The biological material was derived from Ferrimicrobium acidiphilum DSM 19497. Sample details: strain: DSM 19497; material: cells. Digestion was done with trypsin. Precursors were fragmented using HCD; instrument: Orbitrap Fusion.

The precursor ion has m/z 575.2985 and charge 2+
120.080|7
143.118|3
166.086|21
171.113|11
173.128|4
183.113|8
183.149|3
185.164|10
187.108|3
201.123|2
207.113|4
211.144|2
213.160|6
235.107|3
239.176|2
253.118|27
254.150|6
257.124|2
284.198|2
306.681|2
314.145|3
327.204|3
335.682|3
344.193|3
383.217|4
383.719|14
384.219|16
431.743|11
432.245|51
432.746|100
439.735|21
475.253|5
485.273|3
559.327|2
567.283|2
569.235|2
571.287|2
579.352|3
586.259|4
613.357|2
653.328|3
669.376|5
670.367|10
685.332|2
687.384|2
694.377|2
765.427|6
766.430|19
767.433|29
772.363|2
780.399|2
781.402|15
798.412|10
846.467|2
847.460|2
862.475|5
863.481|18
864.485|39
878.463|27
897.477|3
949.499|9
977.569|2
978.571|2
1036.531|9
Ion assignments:
* 120.080 = imm F
* 166.086 = y1
* 185.164 = a2
* 213.160 = b2
* 235.107 = y2-H2O
* 253.118 = y2
* 327.204 = b3
* 485.273 = b5
* 653.328 = b7-NH3
* 780.399 = b8-H2O
* 798.412 = b8
* 897.477 = b9
Likeliest peptide: LVNSAGQQVSF (0.99)
Molecular formula: C50H80N14O17 | Error: -0.1 ppm | Share of listed intensity explained: 16% | Observed mass: 1148.582 Da | Order taken from the database: L1-V2, S4-A5, G6-Q8